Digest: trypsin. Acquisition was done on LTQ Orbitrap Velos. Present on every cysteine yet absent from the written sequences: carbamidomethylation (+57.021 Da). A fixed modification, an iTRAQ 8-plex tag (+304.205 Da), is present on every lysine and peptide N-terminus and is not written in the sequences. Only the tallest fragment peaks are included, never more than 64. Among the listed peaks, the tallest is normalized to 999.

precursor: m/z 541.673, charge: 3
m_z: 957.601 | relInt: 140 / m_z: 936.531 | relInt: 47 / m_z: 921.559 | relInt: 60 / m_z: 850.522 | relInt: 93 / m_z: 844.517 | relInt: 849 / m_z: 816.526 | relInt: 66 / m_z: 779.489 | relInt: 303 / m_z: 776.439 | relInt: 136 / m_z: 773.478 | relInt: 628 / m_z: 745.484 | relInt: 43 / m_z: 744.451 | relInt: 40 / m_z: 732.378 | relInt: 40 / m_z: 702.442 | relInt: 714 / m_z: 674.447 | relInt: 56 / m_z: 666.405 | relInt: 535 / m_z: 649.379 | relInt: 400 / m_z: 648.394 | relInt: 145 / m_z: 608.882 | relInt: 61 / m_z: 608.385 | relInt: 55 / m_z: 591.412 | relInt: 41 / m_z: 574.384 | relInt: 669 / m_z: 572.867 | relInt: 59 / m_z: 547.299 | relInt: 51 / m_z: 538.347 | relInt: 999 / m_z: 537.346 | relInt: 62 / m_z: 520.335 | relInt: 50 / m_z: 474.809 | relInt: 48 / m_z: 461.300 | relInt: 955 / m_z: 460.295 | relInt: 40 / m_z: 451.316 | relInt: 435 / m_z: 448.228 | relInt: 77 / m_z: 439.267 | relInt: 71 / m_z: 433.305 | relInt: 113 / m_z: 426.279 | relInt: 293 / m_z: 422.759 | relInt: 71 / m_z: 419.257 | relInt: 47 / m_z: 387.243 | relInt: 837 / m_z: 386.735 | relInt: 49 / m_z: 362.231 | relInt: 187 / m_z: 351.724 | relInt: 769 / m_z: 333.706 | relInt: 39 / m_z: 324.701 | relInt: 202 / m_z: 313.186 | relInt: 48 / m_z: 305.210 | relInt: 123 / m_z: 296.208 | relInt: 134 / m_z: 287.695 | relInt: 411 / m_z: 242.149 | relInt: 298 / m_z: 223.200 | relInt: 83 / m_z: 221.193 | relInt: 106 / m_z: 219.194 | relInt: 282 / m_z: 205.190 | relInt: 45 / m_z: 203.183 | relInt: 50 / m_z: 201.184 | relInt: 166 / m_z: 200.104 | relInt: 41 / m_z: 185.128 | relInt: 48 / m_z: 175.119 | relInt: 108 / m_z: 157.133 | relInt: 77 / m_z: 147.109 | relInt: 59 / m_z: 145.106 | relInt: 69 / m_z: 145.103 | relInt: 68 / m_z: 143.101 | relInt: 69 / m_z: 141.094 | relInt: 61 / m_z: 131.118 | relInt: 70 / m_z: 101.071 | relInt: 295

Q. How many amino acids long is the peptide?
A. 10 amino acid residues.

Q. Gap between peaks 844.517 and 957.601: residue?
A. Observed difference: 113.084. Matching residue: leucine or isoleucine (L/I). Residue mass: 113.084.

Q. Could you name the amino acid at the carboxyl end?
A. K, lysine.

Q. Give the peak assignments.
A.
451.316: y1 +K
538.347: y2 +S
666.405: y3 +Q
333.706: y3 2+
779.489: y4 +L
850.522: y5 +A
921.559: y6 +A
362.231: b1 +G
461.300: b2 +V
574.384: b3 +L
702.442: b4 +Q
773.478: b5 +A
844.517: b6 +A
957.601: b7 +L
520.335: y2-H2O
648.394: y3-H2O
649.379: y3-NH3
324.701: y3-H2O 2+
433.305: a2
674.447: a4
745.484: a5
157.133: internal AL-CO
185.128: internal AL
200.104: internal QA
242.149: internal LQ
313.186: internal LQA
101.071: imm Q
305.210: intact tag

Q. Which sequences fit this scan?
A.
1. GVLQAALQSK, probability 99%

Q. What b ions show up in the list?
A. b1, b2, b3, b4, b5, b6 and b7.

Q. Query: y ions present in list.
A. y1, y2, y3, y4, y5 and y6.

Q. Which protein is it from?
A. Conserved oligomeric Golgi complex subunit 3 C-terminal domain-containing protein (PTTT1_LOCUS27978, A0A8J9S911), residues 219 to 228.

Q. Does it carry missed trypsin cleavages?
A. Missed sites: 0.